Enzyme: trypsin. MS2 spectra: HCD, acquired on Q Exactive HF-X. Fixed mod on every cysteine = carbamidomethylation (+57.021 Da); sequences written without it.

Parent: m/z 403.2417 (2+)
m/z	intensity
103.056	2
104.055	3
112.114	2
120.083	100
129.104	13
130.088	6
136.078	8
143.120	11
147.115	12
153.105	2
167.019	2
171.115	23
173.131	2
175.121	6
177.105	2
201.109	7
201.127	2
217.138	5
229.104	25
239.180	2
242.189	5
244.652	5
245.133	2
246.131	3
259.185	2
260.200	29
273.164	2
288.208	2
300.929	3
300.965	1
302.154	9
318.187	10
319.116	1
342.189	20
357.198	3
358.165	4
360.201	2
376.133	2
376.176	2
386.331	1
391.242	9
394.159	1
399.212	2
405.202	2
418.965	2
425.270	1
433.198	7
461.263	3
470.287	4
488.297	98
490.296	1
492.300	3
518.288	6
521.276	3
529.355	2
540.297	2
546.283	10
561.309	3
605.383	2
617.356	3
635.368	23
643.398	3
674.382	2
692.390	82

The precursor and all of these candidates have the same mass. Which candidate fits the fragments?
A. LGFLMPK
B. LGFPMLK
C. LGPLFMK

Candidate B.

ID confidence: firm, 99%
Explained peaks: {"imm(F)": 120.083, "y4": 488.297, "y6": 692.390, "y2": 260.200, "internal PM": 229.104, "b2": 171.115, "y5": 635.368, "internal PML": 342.189, "y1-H2O": 129.104, "y1": 147.115, "a2": 143.120, "b3": 318.187, "b5": 546.283, "internal GFP": 302.154, "y3": 391.242, "internal PM-CO": 201.109, "internal GFPM": 433.198, "a5": 518.288, "y1-NH3": 130.088, "y4²⁺": 244.652, "y2-H2O": 242.189, "internal FP-CO": 217.138, "y4-H2O": 470.287, "imm(M)": 104.055, "internal FP": 245.133, "internal FPM": 376.176, "b2-H2O": 153.105}